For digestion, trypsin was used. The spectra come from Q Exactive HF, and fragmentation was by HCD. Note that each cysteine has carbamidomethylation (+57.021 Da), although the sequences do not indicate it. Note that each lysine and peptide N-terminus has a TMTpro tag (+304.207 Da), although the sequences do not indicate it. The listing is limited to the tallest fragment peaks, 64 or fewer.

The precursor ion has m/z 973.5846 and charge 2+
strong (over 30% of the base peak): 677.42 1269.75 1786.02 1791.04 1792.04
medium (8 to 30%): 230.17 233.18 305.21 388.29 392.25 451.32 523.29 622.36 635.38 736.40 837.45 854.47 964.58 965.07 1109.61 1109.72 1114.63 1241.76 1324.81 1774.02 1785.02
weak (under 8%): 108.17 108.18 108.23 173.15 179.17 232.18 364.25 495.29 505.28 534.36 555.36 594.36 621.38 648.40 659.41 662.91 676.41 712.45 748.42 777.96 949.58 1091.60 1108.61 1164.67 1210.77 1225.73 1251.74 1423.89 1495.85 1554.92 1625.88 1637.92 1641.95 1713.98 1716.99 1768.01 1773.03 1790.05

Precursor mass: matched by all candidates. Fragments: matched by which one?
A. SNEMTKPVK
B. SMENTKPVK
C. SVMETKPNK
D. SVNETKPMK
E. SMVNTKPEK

E, which is SMVNTKPEK.

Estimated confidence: 0.99
Assigned peaks:
- tag ion, 305.21
- a_1+, 364.25
- b_1+, 392.25
- y_1+, 451.32
- a_2+, 495.29
- b_2-H2O+, 505.28
- b_2+, 523.29
- int TK, 534.36
- y_4++, 555.36
- a_3+, 594.36
- b_3+, 622.36
- b_6++, 635.38
- int NTK, 648.40
- y_3-H2O+, 659.41
- y_6++, 662.91
- y_3+, 677.42
- y_7++, 712.45
- b_4+, 736.40
- b_8++, 748.42
- y_8++, 777.96
- b_5+, 837.45
- prec-H2O++, 964.58
- prec-NH3++, 965.07
- y_4+, 1109.72
- y_5+, 1210.77
- a_6+, 1241.76
- b_6-H2O+, 1251.74
- b_6+, 1269.75
- y_6+, 1324.81
- y_7+, 1423.89
- b_8+, 1495.85
- y_8+, 1554.92